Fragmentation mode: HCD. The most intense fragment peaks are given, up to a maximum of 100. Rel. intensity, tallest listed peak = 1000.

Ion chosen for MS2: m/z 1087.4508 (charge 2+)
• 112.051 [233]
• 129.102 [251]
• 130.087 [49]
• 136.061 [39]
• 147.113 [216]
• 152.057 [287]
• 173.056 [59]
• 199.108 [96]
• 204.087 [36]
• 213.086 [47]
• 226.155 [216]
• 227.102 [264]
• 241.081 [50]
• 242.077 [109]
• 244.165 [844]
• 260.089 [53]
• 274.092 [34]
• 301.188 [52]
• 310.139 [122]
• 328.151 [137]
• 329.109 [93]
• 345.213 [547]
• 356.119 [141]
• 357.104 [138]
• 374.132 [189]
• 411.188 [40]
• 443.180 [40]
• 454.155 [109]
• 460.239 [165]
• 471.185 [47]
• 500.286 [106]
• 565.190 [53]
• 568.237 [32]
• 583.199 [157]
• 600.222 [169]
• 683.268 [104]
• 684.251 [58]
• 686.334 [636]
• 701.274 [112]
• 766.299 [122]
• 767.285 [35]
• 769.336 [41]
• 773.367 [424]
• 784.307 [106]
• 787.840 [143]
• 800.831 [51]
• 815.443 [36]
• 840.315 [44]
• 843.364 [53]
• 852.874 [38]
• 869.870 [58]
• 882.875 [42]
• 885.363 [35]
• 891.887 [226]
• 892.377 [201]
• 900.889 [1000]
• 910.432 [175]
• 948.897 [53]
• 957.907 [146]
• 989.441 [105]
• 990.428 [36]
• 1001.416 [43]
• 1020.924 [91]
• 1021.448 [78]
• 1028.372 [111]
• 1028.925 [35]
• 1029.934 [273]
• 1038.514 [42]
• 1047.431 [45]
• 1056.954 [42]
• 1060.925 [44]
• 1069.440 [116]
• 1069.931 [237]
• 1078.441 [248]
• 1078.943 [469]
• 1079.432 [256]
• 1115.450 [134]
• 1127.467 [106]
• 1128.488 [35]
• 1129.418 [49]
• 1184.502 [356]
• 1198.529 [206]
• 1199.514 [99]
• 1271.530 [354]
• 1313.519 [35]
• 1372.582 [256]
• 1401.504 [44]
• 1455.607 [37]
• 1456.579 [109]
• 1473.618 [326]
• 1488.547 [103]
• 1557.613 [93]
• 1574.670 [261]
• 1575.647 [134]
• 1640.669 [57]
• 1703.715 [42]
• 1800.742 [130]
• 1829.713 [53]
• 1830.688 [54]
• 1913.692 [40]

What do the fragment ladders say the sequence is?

Precursor m/z 1087.4508, charge 2+, neutral mass 2172.887 Da.

The y ladder begins at 19.018 (water plus a proton) and is read from the C-terminus:
y1 147.113: +128.095 = K
y2 244.165: +97.052 = P
y3 345.213: +101.048 = T
y4 460.239: +115.026 = D
y6 686.334: +226.095 = maybe E + P; order not shown
y7 773.367: +87.033 = S
y8 910.432: +137.065 = H
y10 1127.467: +217.035 = maybe C(+57.02) + G; order not shown
y11 1184.502: +57.035 = G
y12 1271.530: +87.028 = S
y13 1372.582: +101.052 = T
y14 1473.618: +101.036 = T
y15 1574.670: +101.052 = T
y16 1703.715: +129.045 = E
Gap from the last y ion to MH+: 470.18 = residues not identified by this step

b ions, from the N-terminus, starting at a proton (1.007):
b2 173.056: +172.049 = maybe D + G; order not shown
b3 260.089: +87.033 = S
b4 374.132: +114.043 = N
b5 471.185: +97.053 = P
b6 600.222: +129.037 = E
b7 701.274: +101.052 = T
b(n) 1047.431: +346.157 = residues not identified by this step

So far the sequence reads {172.049}SNPETTTSG{217.035}HS{226.095}DTPK, with masses in place of the unread parts.

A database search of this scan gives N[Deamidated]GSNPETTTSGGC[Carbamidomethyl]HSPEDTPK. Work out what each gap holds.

N[Deamidated]G accounts for the 172.049 gap (calc. 172.048).
GC[Carbamidomethyl] accounts for the 217.035 gap (calc. 217.052).
PE accounts for the 226.095 gap (calc. 226.095).
Total: 2172.887 Da calculated, 2172.887 Da from the precursor.

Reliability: very high
Ion assignments: y1-H2O+ 129.10 | y1-NH3+ 130.09 | y1+ 147.11 | b2+ 173.06 | TP internal 199.11 | y2-H2O+ 226.16 | PE internal 227.10 | b3-H2O+ 242.08 | y2+ 244.17 | b3+ 260.09 | PET-H2O internal 310.14 | PET internal 328.15 | y3+ 345.21 | b4-H2O+ 356.12 | b4-NH3+ 357.10 | b4+ 374.13 | PEDT internal 443.18 | b5-NH3+ 454.16 | y4+ 460.24 | b5+ 471.19 | b6-NH3+ 583.20 | b6+ 600.22 | b7-H2O+ 683.27 | b7-NH3+ 684.25 | y6+ 686.33 | b7+ 701.27 | y7+ 773.37 | b8-H2O+ 784.31 | y15++ 787.84 | y16-H2O++ 843.36 | b9-H2O+ 885.36 | y17-H2O++ 891.89 | y17-NH3++ 892.38 | y17++ 900.89 | y8+ 910.43 | y18-H2O++ 948.90 | y18++ 957.91 | y19++ 1001.42 | y20-H2O++ 1020.92 | y20++ 1029.93 | b11+ 1047.43 | parent-H2O++ 1078.44 | parent-NH3++ 1078.94 | y10+ 1127.47 | y11+ 1184.50 | y12+ 1271.53 | y13+ 1372.58 | y14-H2O+ 1455.61 | y14-NH3+ 1456.58 | y14+ 1473.62 | b15+ 1488.55 | y15+ 1574.67 | y16+ 1703.72 | b19-NH3+ 1913.69